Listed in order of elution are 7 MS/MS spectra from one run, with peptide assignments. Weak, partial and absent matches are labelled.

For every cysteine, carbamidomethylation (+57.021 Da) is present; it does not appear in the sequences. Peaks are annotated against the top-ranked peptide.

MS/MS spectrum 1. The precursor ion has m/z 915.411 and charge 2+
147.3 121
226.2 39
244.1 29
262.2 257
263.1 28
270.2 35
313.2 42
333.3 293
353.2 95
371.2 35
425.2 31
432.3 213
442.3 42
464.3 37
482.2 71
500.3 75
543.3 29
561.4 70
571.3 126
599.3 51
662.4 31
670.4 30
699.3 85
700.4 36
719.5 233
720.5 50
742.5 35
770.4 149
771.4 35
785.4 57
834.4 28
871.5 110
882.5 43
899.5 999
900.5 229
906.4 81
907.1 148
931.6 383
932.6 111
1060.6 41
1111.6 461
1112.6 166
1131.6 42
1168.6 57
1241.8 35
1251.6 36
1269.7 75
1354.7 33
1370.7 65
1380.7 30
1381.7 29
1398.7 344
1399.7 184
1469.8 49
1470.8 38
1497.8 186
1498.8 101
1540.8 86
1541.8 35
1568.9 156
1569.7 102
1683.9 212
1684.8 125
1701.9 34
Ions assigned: {"y1 +K": 147.3, "y2 +D": 262.2, "y3 +A": 333.3, "y4 +V": 432.3, "y5 +E": 561.4, "y6 +T": 662.4, "y7 +G": 719.5, "y8 +D": 834.4, "y9 +P": 931.6, "y10 +E": 1060.6, "y11 +A": 1131.6, "b2 +(fo)-QR": 313.2, "b3 +E": 442.3, "b4 +E": 571.3, "b5 +Q": 699.3, "b6 +A": 770.4, "b7 +E": 899.5, "b9 +PD": 1111.6, "b10 +G": 1168.6, "b11 +T": 1269.7, "b12 +E": 1398.7, "b13 +V": 1497.8, "b14 +A": 1568.9, "b15 +D": 1683.9, "b3-NH3": 425.2, "b7-NH3": 882.5, "b11-H2O": 1251.6, "b12-H2O": 1380.7, "a6": 742.5, "a7": 871.5, "a13": 1469.8, "a14": 1540.8, "precursor-H2O++": 906.4, "b5 M+1": 700.4, "y7 M+1": 720.5, "b6 M+1": 771.4, "b7 M+1": 900.5, "y9 M+1": 932.6, "b9 M+1": 1112.6, "b12 M+1": 1399.7, "b13 M+1": 1498.8, "b14 M+1": 1569.7, "b15 M+1": 1684.8}
Call: (fo)-QREEQAEPDGTEVADK (fairly confident, 85%); none of these (doubtful, 15%)
Chemical formula: C73H116N22O33
Share of listed intensity explained: 86%
Bond coverage: 14 of 15
Measured neutral mass: 1828.807 Da
Order not fixed by the main ion series: Q1-R2

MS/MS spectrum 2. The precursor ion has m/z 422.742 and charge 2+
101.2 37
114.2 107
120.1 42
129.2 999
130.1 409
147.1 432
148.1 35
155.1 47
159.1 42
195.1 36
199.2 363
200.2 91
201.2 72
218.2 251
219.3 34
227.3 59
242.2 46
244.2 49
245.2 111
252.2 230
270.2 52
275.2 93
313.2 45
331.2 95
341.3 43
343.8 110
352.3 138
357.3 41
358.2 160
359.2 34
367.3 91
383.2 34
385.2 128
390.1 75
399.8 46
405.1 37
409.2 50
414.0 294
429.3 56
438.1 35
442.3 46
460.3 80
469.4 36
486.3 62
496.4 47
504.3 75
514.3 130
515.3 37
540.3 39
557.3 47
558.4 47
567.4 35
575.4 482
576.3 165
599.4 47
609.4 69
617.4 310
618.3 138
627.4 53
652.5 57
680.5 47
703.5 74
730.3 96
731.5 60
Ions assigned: {"y1 +K": 147.1, "y2 +A": 218.2, "y3 +L": 331.2, "y4 +E": 460.3, "y5 +D": 575.4, "y6 +K": 703.5, "y6++": 352.3, "b2 +(fo)-IK": 270.2, "b3 +D": 385.2, "b4 +E": 514.3, "b5 +L": 627.4, "y1-H2O": 129.2, "y3-H2O": 313.2, "y4-H2O": 442.3, "y5-H2O": 557.3, "b2-H2O": 252.2, "b3-H2O": 367.3, "b5-H2O": 609.4, "b6-H2O": 680.5, "a1": 114.2, "a2": 242.2, "a3": 357.3, "a4": 486.3, "precursor-H2O++": 414.0, "b4 M+1": 515.3, "y5 M+1": 576.3}
Call: (fo)-IKDELAK (fairly confident, 90%)
Chemical formula: C37H65N9O13
Share of listed intensity explained: 57%
Bond coverage: 6 of 6
Source protein: Myosin-2 (MYH2, Q9UKX2)
Species: Homo sapiens
Measured neutral mass: 843.469 Da
Order not fixed by the main ion series: none

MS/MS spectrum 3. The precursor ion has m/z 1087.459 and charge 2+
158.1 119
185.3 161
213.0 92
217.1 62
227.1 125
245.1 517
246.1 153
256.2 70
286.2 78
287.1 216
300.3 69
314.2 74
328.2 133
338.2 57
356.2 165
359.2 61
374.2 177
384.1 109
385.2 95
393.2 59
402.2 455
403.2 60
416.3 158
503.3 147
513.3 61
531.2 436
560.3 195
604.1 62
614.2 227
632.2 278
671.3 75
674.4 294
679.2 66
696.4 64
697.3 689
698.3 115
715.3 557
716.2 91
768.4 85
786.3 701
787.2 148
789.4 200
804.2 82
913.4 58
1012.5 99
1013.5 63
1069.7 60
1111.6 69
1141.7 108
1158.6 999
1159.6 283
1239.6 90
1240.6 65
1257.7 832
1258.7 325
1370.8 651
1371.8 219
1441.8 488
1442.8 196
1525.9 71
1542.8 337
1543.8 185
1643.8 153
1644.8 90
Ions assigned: none
Call: unidentified
Measured neutral mass: 2172.903 Da

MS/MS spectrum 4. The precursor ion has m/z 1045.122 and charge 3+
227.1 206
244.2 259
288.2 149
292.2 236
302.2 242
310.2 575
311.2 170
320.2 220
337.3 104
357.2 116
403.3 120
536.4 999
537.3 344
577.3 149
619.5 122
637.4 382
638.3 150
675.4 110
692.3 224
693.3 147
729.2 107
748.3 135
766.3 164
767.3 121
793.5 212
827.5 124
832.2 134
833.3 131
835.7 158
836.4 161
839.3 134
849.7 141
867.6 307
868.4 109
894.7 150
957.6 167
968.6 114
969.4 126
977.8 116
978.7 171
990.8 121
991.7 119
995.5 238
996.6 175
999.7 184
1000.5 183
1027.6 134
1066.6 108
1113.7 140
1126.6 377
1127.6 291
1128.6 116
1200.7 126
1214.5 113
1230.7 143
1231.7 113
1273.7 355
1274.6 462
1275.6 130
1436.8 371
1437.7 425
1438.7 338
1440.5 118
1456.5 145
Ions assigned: {"y2 +YK": 310.2, "y4 +PE": 536.4, "y5 +T": 637.4, "y6 +E": 766.3, "y7 +T": 867.6, "y8 +Q": 995.5, "y9 +M": 1126.6, "y10 +F": 1273.7, "y11 +Y": 1436.8, "b2 +(fo)-KY": 320.2, "b4 +QE": 577.3, "b5 +D": 692.3, "b7 +FE": 968.6, "b11": 1456.5, "b13++ +QI": 849.7, "b2-H2O": 302.2, "b5-NH3": 675.4, "a2 or y2-H2O": 292.2, "b6 or y13++": 839.3, "y4 M+1": 537.3, "y5 M+1": 638.3, "y7 M+1": 868.4, "y8 M+1": 996.6, "y9 M+1": 1127.6}
Call: (fo)-KYQEDFENMKDQIYFMQTETPEYK (leaning, 70%); K(fo)YQEDFENMKDQIYFMQTETPEYK (doubtful, 15%); none of these (doubtful, 15%)
Same sequence; the site is what is uncertain.
Source protein: Nebulin (NEB, P20929)
Species: Homo sapiens
Measured neutral mass: 3132.344 Da

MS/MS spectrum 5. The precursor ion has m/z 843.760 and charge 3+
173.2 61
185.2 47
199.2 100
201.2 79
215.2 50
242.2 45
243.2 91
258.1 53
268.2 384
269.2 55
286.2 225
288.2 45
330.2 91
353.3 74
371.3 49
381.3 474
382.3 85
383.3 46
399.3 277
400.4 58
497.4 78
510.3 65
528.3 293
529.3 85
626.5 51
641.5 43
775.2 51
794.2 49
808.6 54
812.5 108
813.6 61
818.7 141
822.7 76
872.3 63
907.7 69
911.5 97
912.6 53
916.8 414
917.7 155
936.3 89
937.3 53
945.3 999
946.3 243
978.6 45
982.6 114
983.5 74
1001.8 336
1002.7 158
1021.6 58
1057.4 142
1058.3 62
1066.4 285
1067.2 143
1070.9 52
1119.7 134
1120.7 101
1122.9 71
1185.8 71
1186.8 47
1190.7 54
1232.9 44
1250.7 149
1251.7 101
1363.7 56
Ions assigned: {"y5": 497.4, "y6 +E": 626.5, "y8 +GE": 812.5, "y9 +V": 911.5, "y10 +A": 982.6, "y11 +H": 1119.7, "y12 +M": 1250.7, "y13 +I": 1363.7, "y15++ +GQ": 775.2, "y16++ +S": 818.7, "y18++ +PV": 916.8, "y19++ +G": 945.3, "y20++ +I": 1001.8, "y21++ +E": 1066.4, "y22++ +I": 1122.9, "b2 +(fo)-VA": 199.2, "b3 +S": 286.2, "b4 +I": 399.3, "b5 +E": 528.3, "b6 +I": 641.5, "y18-H2O++": 907.7, "b3-H2O": 268.2, "b4-H2O": 381.3, "b5-H2O": 510.3, "a3": 258.1, "a4": 371.3, "b4-H2O M+1": 382.3, "b4 M+1": 400.4, "b5 M+1": 529.3, "y8 M+1": 813.6, "y9 M+1": 912.6, "y10 M+1": 983.5, "y11 M+1": 1120.7, "y12 M+1": 1251.7}
Call: (fo)-VASIEIGPVSGQIMHAVGEEGGHVK (fairly confident, 85%); none of these (doubtful, 15%)
Chemical formula: C109H177N31O36S
Share of listed intensity explained: 71%
Bond coverage: 16 of 24
Source protein: Titin (TTN, Q8WZ42)
Species: Homo sapiens
Measured neutral mass: 2528.258 Da
Order not fixed by the main ion series: V1-A2, P8-V9, G11-Q12, G18-E19, G21-K25

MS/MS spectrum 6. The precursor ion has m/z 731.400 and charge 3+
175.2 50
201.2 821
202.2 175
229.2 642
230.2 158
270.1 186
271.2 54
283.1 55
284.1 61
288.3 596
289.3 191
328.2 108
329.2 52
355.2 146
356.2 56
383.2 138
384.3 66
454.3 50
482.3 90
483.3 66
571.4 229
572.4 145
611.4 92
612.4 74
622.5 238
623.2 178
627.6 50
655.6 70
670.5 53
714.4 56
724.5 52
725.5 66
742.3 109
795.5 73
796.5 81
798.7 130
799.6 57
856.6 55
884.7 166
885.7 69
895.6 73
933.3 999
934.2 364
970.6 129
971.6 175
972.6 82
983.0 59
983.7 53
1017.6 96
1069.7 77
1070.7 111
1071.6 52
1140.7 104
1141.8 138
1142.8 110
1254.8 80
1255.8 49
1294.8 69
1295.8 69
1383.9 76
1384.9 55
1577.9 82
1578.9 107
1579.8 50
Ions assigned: none
Call: none found
Measured neutral mass: 2191.178 Da

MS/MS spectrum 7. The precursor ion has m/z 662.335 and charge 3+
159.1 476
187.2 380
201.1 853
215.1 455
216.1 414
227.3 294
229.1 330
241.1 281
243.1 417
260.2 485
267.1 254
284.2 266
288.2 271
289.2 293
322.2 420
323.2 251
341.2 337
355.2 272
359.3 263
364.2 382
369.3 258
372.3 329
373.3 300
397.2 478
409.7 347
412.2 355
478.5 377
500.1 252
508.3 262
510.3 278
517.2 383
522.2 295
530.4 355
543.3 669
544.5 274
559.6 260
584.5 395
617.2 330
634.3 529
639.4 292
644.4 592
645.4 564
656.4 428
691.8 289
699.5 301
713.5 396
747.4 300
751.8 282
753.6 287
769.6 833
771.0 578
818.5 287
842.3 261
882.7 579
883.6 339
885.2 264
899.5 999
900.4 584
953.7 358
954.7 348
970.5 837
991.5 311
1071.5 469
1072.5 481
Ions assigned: {"y2 +FR": 322.2, "y4 +YV": 584.5, "y5 +E": 713.5, "y6 +E": 842.3, "y7 +G": 899.5, "y8 +A": 970.5, "y9 +T": 1071.5, "b2 +(fo)-TL": 243.1, "b3 +E": 372.3, "b10++": 508.3, "b6-H2O": 639.4, "a2": 215.1, "precursor-H2O+++": 656.4, "y7 M+1": 900.4}
Call: (fo)-TLEATISGLTAGEEYVFR (tentative, 60%); T(fo)LEATISGLTAGEEYVFR (doubtful, 10%); none of these (doubtful, 30%)
Same sequence; the site is what is uncertain.
Measured neutral mass: 1983.983 Da

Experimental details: Origin (species): Homo sapiens. Recorded for this sample: material: skeletal muscle biopsy; clinical group: healthy (no neuromuscular disorder); extract: whole tissue protein lysate, tryptic digest. Protein digestion was performed with trypsin. Spectra from Orbitrap Fusion Lumos, fragmentation method HCD. The fragment scans are low resolution (about ±0.5 m/z).